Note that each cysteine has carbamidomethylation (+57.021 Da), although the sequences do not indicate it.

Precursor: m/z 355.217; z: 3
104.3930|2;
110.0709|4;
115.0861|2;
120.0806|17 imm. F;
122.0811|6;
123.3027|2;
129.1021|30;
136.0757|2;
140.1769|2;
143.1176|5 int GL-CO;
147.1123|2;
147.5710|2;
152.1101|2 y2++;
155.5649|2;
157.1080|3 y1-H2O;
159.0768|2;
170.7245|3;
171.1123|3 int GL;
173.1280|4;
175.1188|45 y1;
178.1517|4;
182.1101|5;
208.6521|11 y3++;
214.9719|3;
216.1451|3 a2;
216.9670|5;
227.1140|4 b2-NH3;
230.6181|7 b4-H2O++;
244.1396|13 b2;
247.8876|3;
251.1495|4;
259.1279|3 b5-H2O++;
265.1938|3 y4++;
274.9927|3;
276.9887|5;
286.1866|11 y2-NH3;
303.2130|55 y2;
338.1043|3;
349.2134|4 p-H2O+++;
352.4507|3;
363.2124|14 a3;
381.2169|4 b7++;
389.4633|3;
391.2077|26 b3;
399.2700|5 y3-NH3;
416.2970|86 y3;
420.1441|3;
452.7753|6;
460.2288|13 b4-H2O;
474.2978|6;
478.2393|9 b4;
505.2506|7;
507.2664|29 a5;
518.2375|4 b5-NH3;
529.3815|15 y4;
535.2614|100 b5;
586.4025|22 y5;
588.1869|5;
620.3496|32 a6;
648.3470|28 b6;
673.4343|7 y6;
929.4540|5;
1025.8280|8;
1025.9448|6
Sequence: RSFSGLIKR - 99%
Modifications: none
Calculated mass: 1062.6298 Da
Backbone bonds with an ion: 7 of 8
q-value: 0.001
Protein match: Rho GTPase-activating protein 19 (ARHGAP19, Q14CB8)
Organism: Homo sapiens
Neutral mass: 1062.629 Da
Stretches of unproven order: R1-S2

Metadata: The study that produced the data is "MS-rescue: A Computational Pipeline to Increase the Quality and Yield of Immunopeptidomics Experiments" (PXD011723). Source organism: Homo sapiens. Sample conditions: strain: Jurkat; material: cells; health: T-cell acute lymphoblastic leukemia; treatment: lysis with sodium deoxycholate; dose: 0.25% (w/v); extract: HLA class I immunoprecipitation (W6/32); fraction: pooled even fractions. Enzyme: none (no digestion step). Which instrument? Orbitrap Fusion Lumos.